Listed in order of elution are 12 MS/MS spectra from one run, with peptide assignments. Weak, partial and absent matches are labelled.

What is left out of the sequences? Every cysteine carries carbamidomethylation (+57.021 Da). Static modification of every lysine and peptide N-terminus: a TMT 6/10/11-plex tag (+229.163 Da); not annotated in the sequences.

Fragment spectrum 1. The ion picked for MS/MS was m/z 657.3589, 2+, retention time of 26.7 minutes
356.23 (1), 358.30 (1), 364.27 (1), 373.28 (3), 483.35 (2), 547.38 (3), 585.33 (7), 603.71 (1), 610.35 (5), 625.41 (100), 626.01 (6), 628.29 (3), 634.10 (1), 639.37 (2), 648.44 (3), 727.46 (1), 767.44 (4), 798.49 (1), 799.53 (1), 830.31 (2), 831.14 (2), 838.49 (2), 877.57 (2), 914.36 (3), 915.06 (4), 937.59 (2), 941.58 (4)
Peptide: M[Oxidation]VAPPAEPTR [90%]
Theoretical neutral mass: 1312.7012 Da | Precursor mass error: +1.5 ppm
Ion assignments:
356.23 1 ?
358.30 1 ?
364.27 1 ?
373.28 3 y3
483.35 2 ?
547.38 3 b3
585.33 7 ?
603.71 1 ?
610.35 5 ?
625.41 100 ?
626.01 6 ?
628.29 3 ?
634.10 1 ?
639.37 2 ?
648.44 3 parent-H2O++
727.46 1 ?
767.44 4 y7
798.49 1 ?
799.53 1 ?
830.31 2 ?
831.14 2 ?
838.49 2 ?
877.57 2 ?
914.36 3 ?
915.06 4 ?
937.59 2 ?
941.58 4 b7

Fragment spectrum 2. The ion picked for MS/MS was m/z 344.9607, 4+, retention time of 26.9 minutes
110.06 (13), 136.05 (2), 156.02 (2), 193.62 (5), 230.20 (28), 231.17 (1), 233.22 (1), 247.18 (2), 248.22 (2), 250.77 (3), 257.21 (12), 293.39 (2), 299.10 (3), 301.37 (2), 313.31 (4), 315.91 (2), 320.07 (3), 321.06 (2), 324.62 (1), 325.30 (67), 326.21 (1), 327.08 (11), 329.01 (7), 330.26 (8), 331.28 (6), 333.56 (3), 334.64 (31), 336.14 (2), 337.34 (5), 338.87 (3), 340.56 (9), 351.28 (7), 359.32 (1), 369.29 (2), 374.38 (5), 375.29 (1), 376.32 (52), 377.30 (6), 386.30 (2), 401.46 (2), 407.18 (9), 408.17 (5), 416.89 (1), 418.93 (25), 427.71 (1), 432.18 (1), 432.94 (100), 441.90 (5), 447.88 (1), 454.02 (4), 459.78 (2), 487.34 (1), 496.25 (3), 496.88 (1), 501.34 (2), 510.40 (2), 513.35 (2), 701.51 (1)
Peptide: RPFAYHK [99%]
Theoretical neutral mass: 1375.8130 Da | Precursor mass error: +0.5 ppm
Ion assignments:
110.06 13 imm H
136.05 2 imm Y
156.02 2 ?
193.62 5 ?
230.20 28 ?
231.17 1 ?
233.22 1 ?
247.18 2 ?
248.22 2 ?
250.77 3 ?
257.21 12 y2++
293.39 2 ?
299.10 3 ?
301.37 2 ?
313.31 4 ?
315.91 2 ?
320.07 3 ?
321.06 2 ?
324.62 1 ?
325.30 67 ?
326.21 1 ?
327.08 11 ?
329.01 7 ?
330.26 8 ?
331.28 6 ?
333.56 3 ?
334.64 31 b6+++
336.14 2 ?
337.34 5 ?
338.87 3 y3++
340.56 9 parent-H2O++++
351.28 7 b4++
359.32 1 ?
369.29 2 ?
374.38 5 y4++
375.29 1 ?
376.32 52 y1
377.30 6 y1 isotope
386.30 2 b1
401.46 2 ?
407.18 9 ?
408.17 5 ?
416.89 1 ?
418.93 25 ?
427.71 1 ?
432.18 1 ?
432.94 100 b5++
441.90 5 ?
447.88 1 ?
454.02 4 ?
459.78 2 ?
487.34 1 ?
496.25 3 ?
496.88 1 ?
501.34 2 b6++
510.40 2 ?
513.35 2 y2
701.51 1 ?

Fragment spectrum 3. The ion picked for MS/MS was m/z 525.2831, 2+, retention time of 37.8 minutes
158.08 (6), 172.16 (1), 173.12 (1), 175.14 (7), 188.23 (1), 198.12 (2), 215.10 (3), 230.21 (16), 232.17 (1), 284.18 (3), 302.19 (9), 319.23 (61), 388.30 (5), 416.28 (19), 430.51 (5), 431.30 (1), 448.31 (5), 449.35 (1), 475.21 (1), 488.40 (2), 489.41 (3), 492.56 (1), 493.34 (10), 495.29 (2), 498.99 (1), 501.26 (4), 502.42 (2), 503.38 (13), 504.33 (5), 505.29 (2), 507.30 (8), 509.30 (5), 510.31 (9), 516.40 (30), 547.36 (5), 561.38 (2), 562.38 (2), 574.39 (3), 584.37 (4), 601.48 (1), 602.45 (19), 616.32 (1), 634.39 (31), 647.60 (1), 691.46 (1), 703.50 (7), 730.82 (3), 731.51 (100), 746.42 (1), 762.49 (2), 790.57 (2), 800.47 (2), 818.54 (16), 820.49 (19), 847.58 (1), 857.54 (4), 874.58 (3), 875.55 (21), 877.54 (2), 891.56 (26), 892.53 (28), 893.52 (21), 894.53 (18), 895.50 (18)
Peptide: WSVESGR [99%]
Theoretical neutral mass: 1048.5504 Da | Precursor mass error: +1.1 ppm
Ion assignments:
158.08 6 y1-NH3
172.16 1 ?
173.12 1 ?
175.14 7 y1
188.23 1 ?
198.12 2 ?
215.10 3 y2-NH3
230.21 16 ?
232.17 1 y2
284.18 3 ?
302.19 9 y3-NH3
319.23 61 y3
388.30 5 a1
416.28 19 b1
430.51 5 ?
431.30 1 ?
448.31 5 y4
449.35 1 y4 isotope
475.21 1 ?
488.40 2 ?
489.41 3 ?
492.56 1 ?
493.34 10 ?
495.29 2 ?
498.99 1 ?
501.26 4 ?
502.42 2 ?
503.38 13 b2
504.33 5 b2 isotope
505.29 2 ?
507.30 8 ?
509.30 5 ?
510.31 9 ?
516.40 30 parent-H2O++
547.36 5 y5
561.38 2 ?
562.38 2 ?
574.39 3 a3
584.37 4 b3-H2O
601.48 1 ?
602.45 19 b3
616.32 1 ?
634.39 31 y6
647.60 1 ?
691.46 1 ?
703.50 7 a4
730.82 3 ?
731.51 100 b4
746.42 1 ?
762.49 2 ?
790.57 2 ?
800.47 2 b5-H2O
818.54 16 b5
820.49 19 ?
847.58 1 ?
857.54 4 b6-H2O
874.58 3 ?
875.55 21 b6
877.54 2 ?
891.56 26 ?
892.53 28 ?
893.52 21 ?
894.53 18 ?
895.50 18 ?

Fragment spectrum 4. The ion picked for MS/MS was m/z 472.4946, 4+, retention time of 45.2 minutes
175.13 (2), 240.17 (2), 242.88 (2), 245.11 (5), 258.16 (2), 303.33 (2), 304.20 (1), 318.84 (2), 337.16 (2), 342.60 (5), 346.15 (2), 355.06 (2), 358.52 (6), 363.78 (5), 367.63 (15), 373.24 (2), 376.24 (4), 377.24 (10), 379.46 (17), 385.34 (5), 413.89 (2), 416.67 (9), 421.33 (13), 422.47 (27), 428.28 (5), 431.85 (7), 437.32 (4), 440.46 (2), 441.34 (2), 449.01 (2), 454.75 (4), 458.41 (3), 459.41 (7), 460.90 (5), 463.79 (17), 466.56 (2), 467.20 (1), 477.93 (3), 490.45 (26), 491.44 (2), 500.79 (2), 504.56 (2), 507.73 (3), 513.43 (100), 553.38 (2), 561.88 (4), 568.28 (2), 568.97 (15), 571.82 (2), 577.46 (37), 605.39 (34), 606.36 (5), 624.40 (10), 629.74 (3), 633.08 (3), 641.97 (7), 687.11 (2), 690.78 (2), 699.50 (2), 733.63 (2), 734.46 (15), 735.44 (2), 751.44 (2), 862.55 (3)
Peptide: FLDEQAIDREHER [99%]
Theoretical neutral mass: 1885.9485 Da | Precursor mass error: +0.4 ppm
Ion assignments:
175.13 2 ?
240.17 2 ?
242.88 2 ?
245.11 5 ?
258.16 2 ?
303.33 2 ?
304.20 1 ?
318.84 2 ?
337.16 2 ?
342.60 5 ?
346.15 2 ?
355.06 2 ?
358.52 6 ?
363.78 5 ?
367.63 15 ?
373.24 2 ?
376.24 4 ?
377.24 10 b1
379.46 17 y9-H2O+++
385.34 5 ?
413.89 2 ?
416.67 9 ?
421.33 13 y6++
422.47 27 y10-H2O+++
428.28 5 ?
431.85 7 ?
437.32 4 ?
440.46 2 ?
441.34 2 y3
449.01 2 ?
454.75 4 ?
458.41 3 ?
459.41 7 ?
460.90 5 ?
463.79 17 ?
466.56 2 ?
467.20 1 ?
477.93 3 y7++
490.45 26 b2
491.44 2 b2 isotope
500.79 2 ?
504.56 2 ?
507.73 3 ?
513.43 100 y8++
553.38 2 ?
561.88 4 ?
568.28 2 ?
568.97 15 ?
571.82 2 ?
577.46 37 y9++ or a3
605.39 34 b3
606.36 5 b3 isotope
624.40 10 ?
629.74 3 ?
633.08 3 ?
641.97 7 y10++
687.11 2 ?
690.78 2 ?
699.50 2 y11++
733.63 2 ?
734.46 15 b4
735.44 2 b4 isotope
751.44 2 ?
862.55 3 b5

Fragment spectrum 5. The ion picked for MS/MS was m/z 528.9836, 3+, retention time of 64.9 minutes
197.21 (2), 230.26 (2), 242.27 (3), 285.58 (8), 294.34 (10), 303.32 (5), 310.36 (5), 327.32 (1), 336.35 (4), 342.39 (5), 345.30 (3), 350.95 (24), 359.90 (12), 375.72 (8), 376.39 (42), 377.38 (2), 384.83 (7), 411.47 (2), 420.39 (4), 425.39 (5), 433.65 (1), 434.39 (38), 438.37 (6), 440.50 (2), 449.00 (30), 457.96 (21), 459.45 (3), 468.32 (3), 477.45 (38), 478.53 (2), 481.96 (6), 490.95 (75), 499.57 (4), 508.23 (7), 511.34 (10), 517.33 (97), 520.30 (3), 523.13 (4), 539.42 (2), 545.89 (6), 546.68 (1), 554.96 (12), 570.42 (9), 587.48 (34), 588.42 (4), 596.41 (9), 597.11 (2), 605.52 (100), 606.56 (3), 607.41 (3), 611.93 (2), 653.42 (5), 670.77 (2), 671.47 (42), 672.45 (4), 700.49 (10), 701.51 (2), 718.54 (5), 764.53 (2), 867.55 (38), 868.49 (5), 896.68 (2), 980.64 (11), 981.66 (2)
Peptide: DPQTPVLQTK [99%]
Theoretical neutral mass: 1583.9289 Da | Precursor mass error: +0.1 ppm
Ion assignments:
197.21 2 ?
230.26 2 ?
242.27 3 ?
285.58 8 ?
294.34 10 ?
303.32 5 y3++
310.36 5 ?
327.32 1 ?
336.35 4 ?
342.39 5 ?
345.30 3 b1
350.95 24 ?
359.90 12 y4++
375.72 8 ?
376.39 42 y1
377.38 2 y1 isotope
384.83 7 b5++
411.47 2 ?
420.39 4 ?
425.39 5 ?
433.65 1 ?
434.39 38 b6++
438.37 6 ?
440.50 2 ?
449.00 30 y6-H2O++
457.96 21 y6++
459.45 3 y2-H2O
468.32 3 ?
477.45 38 y2
478.53 2 y2 isotope
481.96 6 b7-H2O++
490.95 75 b7++
499.57 4 ?
508.23 7 ?
511.34 10 ?
517.33 97 ?
520.30 3 ?
523.13 4 ?
539.42 2 ?
545.89 6 b8-H2O++
546.68 1 ?
554.96 12 b8++
570.42 9 b3
587.48 34 y3-H2O
588.42 4 ?
596.41 9 b9-H2O++
597.11 2 ?
605.52 100 y3
606.56 3 y3 isotope
607.41 3 ?
611.93 2 ?
653.42 5 b4-H2O
670.77 2 ?
671.47 42 b4
672.45 4 b4 isotope
700.49 10 y4-H2O
701.51 2 y4-H2O isotope
718.54 5 y4
764.53 2 ?
867.55 38 b6
868.49 5 b6 isotope
896.68 2 ?
980.64 11 b7
981.66 2 b7 isotope

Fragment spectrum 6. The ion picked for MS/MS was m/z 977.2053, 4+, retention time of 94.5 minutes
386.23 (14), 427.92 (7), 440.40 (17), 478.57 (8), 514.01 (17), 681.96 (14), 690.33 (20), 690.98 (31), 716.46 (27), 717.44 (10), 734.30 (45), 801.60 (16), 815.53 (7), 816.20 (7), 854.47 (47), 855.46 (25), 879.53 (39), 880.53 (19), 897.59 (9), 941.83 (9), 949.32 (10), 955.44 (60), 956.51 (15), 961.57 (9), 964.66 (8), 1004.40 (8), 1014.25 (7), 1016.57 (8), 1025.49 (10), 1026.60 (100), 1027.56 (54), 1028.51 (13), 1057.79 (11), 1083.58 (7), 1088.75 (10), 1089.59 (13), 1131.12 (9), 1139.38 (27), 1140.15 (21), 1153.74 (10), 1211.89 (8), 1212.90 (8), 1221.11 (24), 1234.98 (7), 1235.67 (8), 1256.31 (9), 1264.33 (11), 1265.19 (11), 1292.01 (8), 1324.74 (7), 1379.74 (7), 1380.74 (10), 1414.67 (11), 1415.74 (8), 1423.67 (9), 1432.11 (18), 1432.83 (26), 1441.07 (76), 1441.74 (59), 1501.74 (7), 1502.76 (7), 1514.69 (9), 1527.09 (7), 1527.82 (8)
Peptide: SPSSQYFPSNNYQQQQYYSPQAQTPDQQPNR [90%]
Theoretical neutral mass: 3904.7880 Da | Precursor mass error: +1.0 ppm
Ion assignments:
386.23 14 y3
427.92 7 y7++
440.40 17 b6++
478.57 8 y8++
514.01 17 ?
681.96 14 ?
690.33 20 y12++
690.98 31 ?
716.46 27 b5
717.44 10 b5 isotope
734.30 45 y13++
801.60 16 b12++
815.53 7 y14++
816.20 7 ?
854.47 47 y7
855.46 25 y7 isotope
879.53 39 b6
880.53 19 b6 isotope
897.59 9 ?
941.83 9 ?
949.32 10 ?
955.44 60 y8
956.51 15 y8 isotope
961.57 9 ?
964.66 8 ?
1004.40 8 ?
1014.25 7 ?
1016.57 8 ?
1025.49 10 ?
1026.60 100 b7
1027.56 54 b7 isotope
1028.51 13 ?
1057.79 11 b16++
1083.58 7 y9
1088.75 10 ?
1089.59 13 ?
1131.12 9 ?
1139.38 27 b17++
1140.15 21 ?
1153.74 10 ?
1211.89 8 b18-H2O++
1212.90 8 ?
1221.11 24 ?
1234.98 7 y20++
1235.67 8 ?
1256.31 9 ?
1264.33 11 b19++
1265.19 11 ?
1292.01 8 y21++
1324.74 7 b10
1379.74 7 y12
1380.74 10 ?
1414.67 11 ?
1415.74 8 ?
1423.67 9 ?
1432.11 18 ?
1432.83 26 ?
1441.07 76 y24++
1441.74 59 ?
1501.74 7 ?
1502.76 7 ?
1514.69 9 ?
1527.09 7 b24++
1527.82 8 ?

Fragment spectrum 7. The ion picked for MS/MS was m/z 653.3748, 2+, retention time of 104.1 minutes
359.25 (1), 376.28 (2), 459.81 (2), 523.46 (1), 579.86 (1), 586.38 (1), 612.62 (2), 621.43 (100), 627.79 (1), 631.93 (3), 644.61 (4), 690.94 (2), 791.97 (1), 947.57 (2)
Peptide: TNM[Oxidation]LLELAR [60%]
Ion assignments:
359.25 1 y3
376.28 2 ?
459.81 2 ?
523.46 1 ?
579.86 1 ?
586.38 1 ?
612.62 2 ?
621.43 100 ?
627.79 1 ?
631.93 3 ?
644.61 4 parent-H2O++
690.94 2 ?
791.97 1 ?
947.57 2 b6

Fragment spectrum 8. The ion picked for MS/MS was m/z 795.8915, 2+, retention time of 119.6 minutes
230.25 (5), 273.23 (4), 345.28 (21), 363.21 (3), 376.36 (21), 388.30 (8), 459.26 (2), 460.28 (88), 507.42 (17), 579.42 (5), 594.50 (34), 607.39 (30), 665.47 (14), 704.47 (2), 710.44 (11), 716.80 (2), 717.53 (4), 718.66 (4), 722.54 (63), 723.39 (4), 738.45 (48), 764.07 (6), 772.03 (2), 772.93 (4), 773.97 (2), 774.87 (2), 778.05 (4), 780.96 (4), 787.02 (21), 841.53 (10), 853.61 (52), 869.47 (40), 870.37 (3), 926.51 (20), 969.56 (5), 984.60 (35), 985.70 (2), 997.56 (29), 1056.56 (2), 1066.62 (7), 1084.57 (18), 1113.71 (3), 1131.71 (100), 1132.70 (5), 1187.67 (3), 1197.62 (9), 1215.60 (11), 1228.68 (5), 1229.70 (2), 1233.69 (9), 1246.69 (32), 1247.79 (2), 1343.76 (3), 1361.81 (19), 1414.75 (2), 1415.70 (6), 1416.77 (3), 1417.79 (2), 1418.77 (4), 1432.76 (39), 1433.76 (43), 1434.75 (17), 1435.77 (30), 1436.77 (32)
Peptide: DDFMMGASMK [99%]
Theoretical neutral mass: 1589.7658 Da | Precursor mass error: +1.7 ppm
Ion assignments:
230.25 5 ?
273.23 4 ?
345.28 21 b1
363.21 3 ?
376.36 21 y1
388.30 8 ?
459.26 2 ?
460.28 88 b2
507.42 17 y2
579.42 5 a3
594.50 34 y3
607.39 30 b3
665.47 14 y4
704.47 2 y5-H2O
710.44 11 a4
716.80 2 ?
717.53 4 ?
718.66 4 ?
722.54 63 y5
723.39 4 y5 isotope
738.45 48 b4
764.07 6 ?
772.03 2 ?
772.93 4 ?
773.97 2 ?
774.87 2 ?
778.05 4 ?
780.96 4 ?
787.02 21 parent-H2O++
841.53 10 a5
853.61 52 y6
869.47 40 b5
870.37 3 b5 isotope
926.51 20 b6
969.56 5 a7
984.60 35 y7
985.70 2 y7 isotope
997.56 29 b7
1056.56 2 ?
1066.62 7 b8-H2O
1084.57 18 b8
1113.71 3 y8-H2O
1131.71 100 y8
1132.70 5 y8 isotope
1187.67 3 a9
1197.62 9 b9-H2O
1215.60 11 b9
1228.68 5 y9-H2O
1229.70 2 ?
1233.69 9 ?
1246.69 32 y9
1247.79 2 y9 isotope
1343.76 3 ?
1361.81 19 ?
1414.75 2 ?
1415.70 6 ?
1416.77 3 ?
1417.79 2 ?
1418.77 4 ?
1432.76 39 ?
1433.76 43 ?
1434.75 17 ?
1435.77 30 ?
1436.77 32 ?

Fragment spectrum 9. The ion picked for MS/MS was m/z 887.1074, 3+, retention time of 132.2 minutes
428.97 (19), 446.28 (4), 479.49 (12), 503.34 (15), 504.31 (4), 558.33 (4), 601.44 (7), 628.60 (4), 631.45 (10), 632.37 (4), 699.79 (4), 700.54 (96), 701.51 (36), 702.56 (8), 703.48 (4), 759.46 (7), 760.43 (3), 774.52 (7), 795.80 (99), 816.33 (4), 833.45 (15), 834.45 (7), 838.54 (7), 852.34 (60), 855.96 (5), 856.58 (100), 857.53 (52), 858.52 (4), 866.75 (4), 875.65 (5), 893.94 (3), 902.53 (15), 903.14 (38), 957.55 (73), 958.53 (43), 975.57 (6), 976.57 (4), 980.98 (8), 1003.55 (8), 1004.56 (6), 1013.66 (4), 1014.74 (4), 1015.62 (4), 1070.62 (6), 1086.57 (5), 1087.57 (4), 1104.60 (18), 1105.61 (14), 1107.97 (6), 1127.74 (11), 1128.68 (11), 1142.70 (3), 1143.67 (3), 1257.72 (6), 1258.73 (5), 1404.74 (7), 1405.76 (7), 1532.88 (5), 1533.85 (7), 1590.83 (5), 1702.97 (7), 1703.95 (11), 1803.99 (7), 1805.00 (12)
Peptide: EELVPSEEDFQGITPGAQGPSSR [99%]
Theoretical neutral mass: 2658.2976 Da | Precursor mass error: +1.0 ppm
Ion assignments:
428.97 19 y9++
446.28 4 y4
479.49 12 y10++
503.34 15 y5
504.31 4 y5 isotope
558.33 4 ?
601.44 7 b3
628.60 4 y13++
631.45 10 y6
632.37 4 y6 isotope
699.79 4 ?
700.54 96 b4
701.51 36 b4 isotope
702.56 8 ?
703.48 4 ?
759.46 7 ?
760.43 3 ?
774.52 7 ?
795.80 99 b12++
816.33 4 ?
833.45 15 ?
834.45 7 ?
838.54 7 y9-H2O
852.34 60 b13++
855.96 5 ?
856.58 100 y9
857.53 52 y9 isotope
858.52 4 ?
866.75 4 ?
875.65 5 ?
893.94 3 ?
902.53 15 b14++
903.14 38 ?
957.55 73 y10
958.53 43 y10 isotope
975.57 6 ?
976.57 4 ?
980.98 8 ?
1003.55 8 ?
1004.56 6 ?
1013.66 4 b7
1014.74 4 ?
1015.62 4 ?
1070.62 6 ?
1086.57 5 y21++
1087.57 4 ?
1104.60 18 ?
1105.61 14 ?
1107.97 6 ?
1127.74 11 y12
1128.68 11 ?
1142.70 3 b8
1143.67 3 ?
1257.72 6 b9
1258.73 5 b9 isotope
1404.74 7 b10
1405.76 7 b10 isotope
1532.88 5 b11
1533.85 7 ?
1590.83 5 ?
1702.97 7 b13
1703.95 11 ?
1803.99 7 b14
1805.00 12 ?

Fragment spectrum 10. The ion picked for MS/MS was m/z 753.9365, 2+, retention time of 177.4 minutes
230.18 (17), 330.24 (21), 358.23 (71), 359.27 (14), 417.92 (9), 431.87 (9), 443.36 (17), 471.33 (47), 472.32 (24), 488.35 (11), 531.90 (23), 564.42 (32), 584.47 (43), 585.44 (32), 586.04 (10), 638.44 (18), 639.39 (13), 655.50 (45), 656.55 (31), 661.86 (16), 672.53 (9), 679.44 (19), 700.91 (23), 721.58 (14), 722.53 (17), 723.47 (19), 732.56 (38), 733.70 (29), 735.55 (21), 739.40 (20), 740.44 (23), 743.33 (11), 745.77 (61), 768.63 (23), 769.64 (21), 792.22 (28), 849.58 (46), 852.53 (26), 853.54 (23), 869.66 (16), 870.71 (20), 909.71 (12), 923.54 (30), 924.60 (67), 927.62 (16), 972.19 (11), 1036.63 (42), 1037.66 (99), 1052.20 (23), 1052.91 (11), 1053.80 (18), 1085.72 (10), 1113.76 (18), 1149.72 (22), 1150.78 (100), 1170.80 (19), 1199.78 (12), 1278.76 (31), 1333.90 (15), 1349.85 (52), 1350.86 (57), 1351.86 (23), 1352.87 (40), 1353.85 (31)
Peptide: QILALTGWGYR [99%]
Theoretical neutral mass: 1505.8557 Da | Precursor mass error: +1.8 ppm
Ion assignments:
230.18 17 ?
330.24 21 a1
358.23 71 b1
359.27 14 b1 isotope
417.92 9 ?
431.87 9 ?
443.36 17 a2
471.33 47 b2
472.32 24 ?
488.35 11 ?
531.90 23 ?
564.42 32 ?
584.47 43 b3
585.44 32 ?
586.04 10 ?
638.44 18 b4-NH3 or y5
639.39 13 ?
655.50 45 b4
656.55 31 ?
661.86 16 ?
672.53 9 ?
679.44 19 ?
700.91 23 ?
721.58 14 ?
722.53 17 ?
723.47 19 ?
732.56 38 ?
733.70 29 ?
735.55 21 ?
739.40 20 y6
740.44 23 ?
743.33 11 ?
745.77 61 ?
768.63 23 b5
769.64 21 ?
792.22 28 ?
849.58 46 ?
852.53 26 y7
853.54 23 ?
869.66 16 b6
870.71 20 ?
909.71 12 b7-NH3
923.54 30 y8
924.60 67 ?
927.62 16 ?
972.19 11 ?
1036.63 42 y9
1037.66 99 ?
1052.20 23 ?
1052.91 11 ?
1053.80 18 ?
1085.72 10 ?
1113.76 18 ?
1149.72 22 y10
1150.78 100 ?
1170.80 19 ?
1199.78 12 ?
1278.76 31 ?
1333.90 15 ?
1349.85 52 ?
1350.86 57 ?
1351.86 23 ?
1352.87 40 ?
1353.85 31 ?

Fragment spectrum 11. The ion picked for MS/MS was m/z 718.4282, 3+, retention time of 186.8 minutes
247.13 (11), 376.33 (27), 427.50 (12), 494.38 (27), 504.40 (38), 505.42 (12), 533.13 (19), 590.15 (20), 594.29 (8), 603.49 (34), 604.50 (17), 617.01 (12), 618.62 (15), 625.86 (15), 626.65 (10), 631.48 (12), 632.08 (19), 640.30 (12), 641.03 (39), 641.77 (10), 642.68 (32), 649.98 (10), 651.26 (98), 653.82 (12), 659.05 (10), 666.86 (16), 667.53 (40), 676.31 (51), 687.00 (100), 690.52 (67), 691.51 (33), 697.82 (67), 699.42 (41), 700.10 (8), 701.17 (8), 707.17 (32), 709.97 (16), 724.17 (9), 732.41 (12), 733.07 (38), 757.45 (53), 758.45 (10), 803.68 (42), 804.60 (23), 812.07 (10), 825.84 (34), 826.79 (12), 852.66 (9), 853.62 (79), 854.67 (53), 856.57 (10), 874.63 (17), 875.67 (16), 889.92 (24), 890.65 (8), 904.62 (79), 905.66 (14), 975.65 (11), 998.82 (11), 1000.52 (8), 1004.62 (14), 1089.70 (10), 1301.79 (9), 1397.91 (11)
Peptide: LIFLHPNNTALWQK [99%]
Theoretical neutral mass: 2152.2563 Da | Precursor mass error: +3.0 ppm
Ion assignments:
247.13 11 ?
376.33 27 y1
427.50 12 b5++
494.38 27 ?
504.40 38 y2
505.42 12 y2 isotope
533.13 19 b7++
590.15 20 b8++
594.29 8 ?
603.49 34 b3
604.50 17 b3 isotope
617.01 12 ?
618.62 15 ?
625.86 15 ?
626.65 10 ?
631.48 12 b9-H2O++
632.08 19 ?
640.30 12 b9++
641.03 39 ?
641.77 10 ?
642.68 32 ?
649.98 10 ?
651.26 98 y9++
653.82 12 ?
659.05 10 ?
666.86 16 ?
667.53 40 ?
676.31 51 b10++
687.00 100 ?
690.52 67 y3
691.51 33 y3 isotope
697.82 67 ?
699.42 41 ?
700.10 8 ?
701.17 8 ?
707.17 32 ?
709.97 16 ?
724.17 9 ?
732.41 12 b11++
733.07 38 ?
757.45 53 ?
758.45 10 ?
803.68 42 y4
804.60 23 y4 isotope
812.07 10 ?
825.84 34 b12++
826.79 12 ?
852.66 9 ?
853.62 79 b5
854.67 53 b5 isotope
856.57 10 y5-H2O
874.63 17 y5
875.67 16 ?
889.92 24 b13++
890.65 8 ?
904.62 79 ?
905.66 14 ?
975.65 11 y6
998.82 11 ?
1000.52 8 ?
1004.62 14 ?
1089.70 10 y7
1301.79 9 ?
1397.91 11 ?

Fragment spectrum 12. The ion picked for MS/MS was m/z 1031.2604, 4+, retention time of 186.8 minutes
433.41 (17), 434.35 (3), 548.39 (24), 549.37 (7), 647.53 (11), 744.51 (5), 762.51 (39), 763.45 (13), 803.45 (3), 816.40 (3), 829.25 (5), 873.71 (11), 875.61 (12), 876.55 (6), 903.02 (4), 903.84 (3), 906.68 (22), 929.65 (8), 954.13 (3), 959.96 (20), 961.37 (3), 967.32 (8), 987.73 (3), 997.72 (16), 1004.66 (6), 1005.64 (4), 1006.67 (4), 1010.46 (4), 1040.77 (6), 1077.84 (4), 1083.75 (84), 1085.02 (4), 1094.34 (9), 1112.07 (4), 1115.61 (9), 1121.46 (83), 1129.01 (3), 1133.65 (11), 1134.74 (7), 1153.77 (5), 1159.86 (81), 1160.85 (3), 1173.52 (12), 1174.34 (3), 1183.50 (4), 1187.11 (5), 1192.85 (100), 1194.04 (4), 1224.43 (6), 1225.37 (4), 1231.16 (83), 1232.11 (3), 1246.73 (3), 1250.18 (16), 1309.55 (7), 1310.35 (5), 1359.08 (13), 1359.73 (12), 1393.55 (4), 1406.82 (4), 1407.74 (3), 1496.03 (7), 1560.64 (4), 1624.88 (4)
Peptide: RVDVEESEASSSVSISHSASATGNVCIEEIDVDGK [90%]
Theoretical neutral mass: 4121.0112 Da | Precursor mass error: +0.3 ppm
Ion assignments:
433.41 17 y2
434.35 3 y2 isotope
548.39 24 y3
549.37 7 y3 isotope
647.53 11 y4
744.51 5 ?
762.51 39 y5
763.45 13 y5 isotope
803.45 3 ?
816.40 3 ?
829.25 5 ?
873.71 11 ?
875.61 12 y6
876.55 6 y6 isotope
903.02 4 b15++
903.84 3 ?
906.68 22 ?
929.65 8 a6
954.13 3 ?
959.96 20 ?
961.37 3 ?
967.32 8 ?
987.73 3 ?
997.72 16 ?
1004.66 6 y7
1005.64 4 y7 isotope
1006.67 4 ?
1010.46 4 ?
1040.77 6 ?
1077.84 4 ?
1083.75 84 ?
1085.02 4 ?
1094.34 9 b19++
1112.07 4 ?
1115.61 9 y8-H2O
1121.46 83 ?
1129.01 3 ?
1133.65 11 y8
1134.74 7 y8 isotope
1153.77 5 ?
1159.86 81 y20++
1160.85 3 ?
1173.52 12 b21++ or b8
1174.34 3 ?
1183.50 4 ?
1187.11 5 ?
1192.85 100 ?
1194.04 4 ?
1224.43 6 ?
1225.37 4 ?
1231.16 83 ?
1232.11 3 ?
1246.73 3 y9
1250.18 16 ?
1309.55 7 ?
1310.35 5 ?
1359.08 13 b25++
1359.73 12 ?
1393.55 4 ?
1406.82 4 y10
1407.74 3 y10 isotope
1496.03 7 ?
1560.64 4 ?
1624.88 4 ?

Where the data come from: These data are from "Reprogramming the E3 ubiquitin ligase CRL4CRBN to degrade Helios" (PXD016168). This sample is of Homo sapiens origin. Sample details: run type: fraction series; strain: Jurkat; material: cells; health: T-cell acute lymphoblastic leukemia cell line; time: 4 hours; tmt channels: vehicle (DMSO) x3, ALV1 1 µM, ALV2 1 µM; fraction: 20. For digestion, trypsin was used. Spectra were acquired by CID fragmentation; the instrument was Orbitrap Fusion Lumos. Low-resolution MS/MS; allow 0.5 m/z on fragment masses.